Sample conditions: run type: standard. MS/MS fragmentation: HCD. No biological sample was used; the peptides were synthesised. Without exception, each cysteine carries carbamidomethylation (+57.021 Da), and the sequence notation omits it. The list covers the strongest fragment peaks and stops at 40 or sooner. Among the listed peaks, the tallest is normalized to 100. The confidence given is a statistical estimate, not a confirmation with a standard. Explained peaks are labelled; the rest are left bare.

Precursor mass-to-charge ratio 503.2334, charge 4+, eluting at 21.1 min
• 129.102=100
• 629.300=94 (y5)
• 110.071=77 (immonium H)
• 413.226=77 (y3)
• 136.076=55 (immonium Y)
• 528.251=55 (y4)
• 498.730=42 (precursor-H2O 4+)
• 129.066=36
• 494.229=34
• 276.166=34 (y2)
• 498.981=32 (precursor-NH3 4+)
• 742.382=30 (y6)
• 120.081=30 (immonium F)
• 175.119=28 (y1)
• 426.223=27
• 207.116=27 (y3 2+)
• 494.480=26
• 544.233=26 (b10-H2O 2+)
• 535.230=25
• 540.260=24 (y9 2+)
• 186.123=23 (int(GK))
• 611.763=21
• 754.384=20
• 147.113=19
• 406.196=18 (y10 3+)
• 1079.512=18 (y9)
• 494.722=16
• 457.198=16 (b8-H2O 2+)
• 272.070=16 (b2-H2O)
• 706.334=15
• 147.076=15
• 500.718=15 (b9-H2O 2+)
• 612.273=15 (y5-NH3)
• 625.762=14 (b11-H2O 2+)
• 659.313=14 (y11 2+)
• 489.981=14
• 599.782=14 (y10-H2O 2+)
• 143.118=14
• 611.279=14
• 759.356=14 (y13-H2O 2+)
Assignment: ECGKAFTHSSYLTDHTR (almost certain)
Modifications: only the fixed ones; Chemical formula: C85H128N26O29S; Monoisotopic mass: 2008.9061 Da; Precursor mass error: -0.8 ppm; Bonds covered: 9 of 16